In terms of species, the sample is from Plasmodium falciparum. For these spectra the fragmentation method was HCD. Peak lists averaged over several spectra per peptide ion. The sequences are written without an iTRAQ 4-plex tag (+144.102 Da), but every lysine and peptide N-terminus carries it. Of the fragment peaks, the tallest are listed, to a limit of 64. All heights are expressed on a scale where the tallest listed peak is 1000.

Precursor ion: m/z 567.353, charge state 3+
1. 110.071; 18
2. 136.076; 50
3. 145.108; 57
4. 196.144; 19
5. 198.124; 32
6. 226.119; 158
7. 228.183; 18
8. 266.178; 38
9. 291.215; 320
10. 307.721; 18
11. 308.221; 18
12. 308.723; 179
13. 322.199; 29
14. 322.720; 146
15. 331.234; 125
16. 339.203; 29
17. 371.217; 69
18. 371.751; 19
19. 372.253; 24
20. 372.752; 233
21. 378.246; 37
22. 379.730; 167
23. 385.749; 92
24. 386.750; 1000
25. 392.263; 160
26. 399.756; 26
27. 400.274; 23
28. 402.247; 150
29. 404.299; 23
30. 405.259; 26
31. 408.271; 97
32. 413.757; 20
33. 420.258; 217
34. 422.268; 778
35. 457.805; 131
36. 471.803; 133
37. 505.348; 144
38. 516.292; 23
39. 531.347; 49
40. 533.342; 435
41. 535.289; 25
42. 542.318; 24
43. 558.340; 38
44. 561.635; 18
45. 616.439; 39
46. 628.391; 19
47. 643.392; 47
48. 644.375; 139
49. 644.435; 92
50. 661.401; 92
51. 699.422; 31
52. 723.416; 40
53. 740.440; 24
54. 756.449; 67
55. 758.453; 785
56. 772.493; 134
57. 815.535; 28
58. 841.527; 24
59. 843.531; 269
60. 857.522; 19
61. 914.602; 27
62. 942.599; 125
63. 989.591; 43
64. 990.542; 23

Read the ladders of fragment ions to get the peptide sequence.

The uncharged mass of the precursor at m/z 567.353 (3+) is 1699.037 Da.

The y series goes from the C-terminus, and its starting value is water plus a proton (19.018):
y1 291.215: +272.197 = K(+144.10)
y2 420.258: +129.043 = E
y3 533.342: +113.084 = L/I
y4 661.401: +128.059 = Q
y5 758.453: +97.052 = P
y6 857.522: +99.069 = V
From: last y ion; to: whole peptide (MH+); difference: 842.52 = unidentified residues

Beginning at a proton (1.007), read the b ions from the N-terminus:
b2 531.347: +530.340 = tentatively K(+144.10) + N, after taking off the terminal +144.10, order unknown
b3 644.435: +113.088 = L/I
b4 772.493: +128.058 = Q
b5 843.531: +71.038 = A
b6 942.599: +99.068 = V

That gives (530.340 Da)LQAVPQLEK; these steps do not settle the rest. L stands for leucine or isoleucine, which have the same mass.

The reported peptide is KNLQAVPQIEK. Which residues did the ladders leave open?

The gap of 530.340 is [iTRAQ4plex]-K[iTRAQ4plex]N, calculated 530.342.
The peptide's calculated mass is 1699.036 Da.

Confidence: very high
Marked peaks:
ion	m/z
y1	291.215
y2	420.258
y3	533.342
y4	661.401
y5	758.453
y5^2+	379.730
y6	857.522
b2	531.347
b2^2+	266.178
b3	644.435
b3^2+	322.720
b4	772.493
b4^2+	386.750
b5	843.531
b5^2+	422.268
b6	942.599
b6^2+	471.803
y2-H2O	402.247
y4-H2O	643.392
y4-NH3	644.375
y4-H2O^2+	322.199
y5-H2O	740.440
y5-NH3^2+	371.217
b5-NH3^2+	413.757
a3	616.439
a5	815.535
a6	914.602
int PQ-CO	198.124
int PQ	226.119
int PQI	339.203
cleaved tag	145.108